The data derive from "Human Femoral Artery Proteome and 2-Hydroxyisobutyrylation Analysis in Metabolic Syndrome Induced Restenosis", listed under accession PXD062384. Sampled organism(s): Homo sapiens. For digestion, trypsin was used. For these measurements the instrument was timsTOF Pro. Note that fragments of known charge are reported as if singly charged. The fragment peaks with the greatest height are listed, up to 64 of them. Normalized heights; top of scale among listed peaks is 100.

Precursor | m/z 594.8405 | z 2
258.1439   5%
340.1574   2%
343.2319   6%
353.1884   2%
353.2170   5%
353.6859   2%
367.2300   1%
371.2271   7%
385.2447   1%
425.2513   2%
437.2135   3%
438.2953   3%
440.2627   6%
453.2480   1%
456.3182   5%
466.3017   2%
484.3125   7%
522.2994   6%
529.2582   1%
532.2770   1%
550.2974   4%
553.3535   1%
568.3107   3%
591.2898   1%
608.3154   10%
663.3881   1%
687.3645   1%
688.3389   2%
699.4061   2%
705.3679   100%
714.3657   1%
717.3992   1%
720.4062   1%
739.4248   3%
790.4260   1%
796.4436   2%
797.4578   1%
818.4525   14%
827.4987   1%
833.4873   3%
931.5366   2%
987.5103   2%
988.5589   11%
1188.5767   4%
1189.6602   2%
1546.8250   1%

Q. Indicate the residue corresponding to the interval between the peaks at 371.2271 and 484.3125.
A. The two peaks differ by 113.0854; this matches leucine or isoleucine (L/I), residue mass 113.0841.

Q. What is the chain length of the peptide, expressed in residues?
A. 11 residues long.

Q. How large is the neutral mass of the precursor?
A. Taking the proton mass 1.00728 off the m/z and then multiplying by 2 gives 1187.666 Da.

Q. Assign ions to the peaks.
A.
608.3154  y5
705.3679  y6
353.1884  y6^2
818.4525  y7
931.5366  y8
988.5589  y9
258.1439  b3
371.2271  b4
484.3125  b5
591.2898  y5-NH3
688.3389  y6-NH3
353.2170  b4-H2O
466.3017  b5-H2O
343.2319  a4
456.3182  a5
437.2135  int(PPQN)
453.2480  int(PQNI)
550.2974  int(PPQNI)

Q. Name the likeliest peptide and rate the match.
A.
1) TVGLLPPQNIH - 99%

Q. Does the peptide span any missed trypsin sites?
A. Zero missed sites.

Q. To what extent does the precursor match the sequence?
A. The m/z calculates to 594.8404, so the error is +0.2 ppm.

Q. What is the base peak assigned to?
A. m/z 705.3679 = y6; the last 6 residues (PPQNIH), charge 1+.

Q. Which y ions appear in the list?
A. y5, y6, y7, y8 and y9.